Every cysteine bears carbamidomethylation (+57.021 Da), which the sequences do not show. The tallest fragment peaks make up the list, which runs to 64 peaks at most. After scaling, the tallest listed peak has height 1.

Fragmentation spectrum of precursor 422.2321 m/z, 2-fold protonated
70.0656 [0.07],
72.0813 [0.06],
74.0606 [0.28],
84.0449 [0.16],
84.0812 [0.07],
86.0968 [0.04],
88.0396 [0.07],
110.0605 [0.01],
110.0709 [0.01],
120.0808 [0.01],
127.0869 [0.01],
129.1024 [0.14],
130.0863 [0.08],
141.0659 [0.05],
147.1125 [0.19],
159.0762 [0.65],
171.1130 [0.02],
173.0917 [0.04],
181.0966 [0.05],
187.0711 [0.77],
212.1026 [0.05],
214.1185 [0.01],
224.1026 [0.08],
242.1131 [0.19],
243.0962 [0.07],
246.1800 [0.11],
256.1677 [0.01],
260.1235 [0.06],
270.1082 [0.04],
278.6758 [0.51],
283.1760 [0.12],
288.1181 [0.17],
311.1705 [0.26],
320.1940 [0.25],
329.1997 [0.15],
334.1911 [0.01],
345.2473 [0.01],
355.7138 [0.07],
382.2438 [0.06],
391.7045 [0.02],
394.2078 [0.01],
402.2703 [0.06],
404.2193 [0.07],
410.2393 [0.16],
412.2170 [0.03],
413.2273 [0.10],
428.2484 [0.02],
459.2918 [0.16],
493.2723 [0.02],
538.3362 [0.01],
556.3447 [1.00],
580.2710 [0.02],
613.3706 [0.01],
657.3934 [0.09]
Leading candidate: DATPGGVVK, 99%
Chemical formula: C36H62N10O13
Theoretical neutral mass: 842.4498 Da
Error: -0.2 ppm
Matched intensity: 84%
Bond coverage: 7 of 8
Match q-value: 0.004
Order not fixed by the main ion series: D1-A2
Fragment assignments:
147.1125  y1 +K
246.1800  y2 +V
345.2473  y3 +V
402.2703  y4 +G
459.2918  y5 +G
556.3447  y6 +P
278.6758  y6++
657.3934  y7 +T
329.1997  y7++
187.0711  b2 +DA
288.1181  b3 +T
129.1024  y1-H2O
130.0863  y1-NH3
320.1940  y7-H2O++
355.7138  y8-H2O++
270.1082  b3-H2O
580.2710  b7-H2O
88.0396  a1
159.0762  a2
260.1235  a3
413.2273  parent-H2O++
173.0917  internal AT
212.1026  internal PGG
214.1185  internal GGV
311.1705  internal PGGV
410.2393  internal PGGVV
70.0656  imm P
72.0813  imm V
74.0606  imm T
84.0812  imm K-NH3

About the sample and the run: Proteins were proteolysed with trypsin.